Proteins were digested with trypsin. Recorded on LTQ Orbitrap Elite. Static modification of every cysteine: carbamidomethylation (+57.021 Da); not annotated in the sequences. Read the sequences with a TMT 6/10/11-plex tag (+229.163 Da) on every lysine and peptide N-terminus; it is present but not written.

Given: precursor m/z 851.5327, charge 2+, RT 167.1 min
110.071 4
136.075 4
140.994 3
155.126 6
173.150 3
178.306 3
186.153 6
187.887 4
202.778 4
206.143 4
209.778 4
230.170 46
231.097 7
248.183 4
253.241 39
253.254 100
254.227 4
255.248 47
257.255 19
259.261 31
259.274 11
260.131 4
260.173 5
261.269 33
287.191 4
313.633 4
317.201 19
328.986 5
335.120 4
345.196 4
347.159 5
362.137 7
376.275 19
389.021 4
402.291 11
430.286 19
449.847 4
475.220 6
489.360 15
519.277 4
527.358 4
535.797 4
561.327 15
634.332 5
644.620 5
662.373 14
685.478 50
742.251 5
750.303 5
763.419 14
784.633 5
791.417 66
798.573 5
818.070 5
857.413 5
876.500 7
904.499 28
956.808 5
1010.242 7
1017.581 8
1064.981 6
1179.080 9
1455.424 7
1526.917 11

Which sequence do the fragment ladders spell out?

The precursor appears at m/z 851.5327 with charge 2+; its neutral mass is 1701.051 Da.

y series from the C-terminal end, starting value H2O + H+ (19.018):
y1 376.275: +357.257 = K(+229.16)
y2 489.360: +113.085 = L/I
y4 685.478: +196.118 = a gap consistent with P + V
y5 798.573: +113.095 = L/I
MH+ minus the last y ion: 903.49 = a stretch that the mass alone does not identify

b ions, from the N-terminus, starting at a proton (1.007):
b1 317.201: +316.194 = S with the terminal +229.16
b2 430.286: +113.085 = L/I
b3 561.327: +131.041 = M
b4 662.373: +101.046 = T
b5 791.417: +129.044 = E
b6 904.499: +113.082 = L/I
b7 1017.581: +113.082 = L/I

These singly charged ions give only part of the sequence: SLMTELL<gap 196.118>LK. Leu and Ile weigh the same, so both are written L.

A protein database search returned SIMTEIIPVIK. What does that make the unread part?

The gap of 196.118 is PV, calculated 196.121.
Its calculated mass is 1701.052 Da, and the precursor gives 1701.051.

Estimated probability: 99%
Fragment matches:
230.170: intact tag
317.201: b1+
362.137: int(MTE)
376.275: y1+
402.291: a2+
430.286: b2+
475.220: int(IMTE)
489.360: y2+
561.327: b3+
662.373: b4+
685.478: y4+
763.419: a5+
791.417: b5+
798.573: y5+
876.500: a6+
904.499: b6+
1017.581: b7+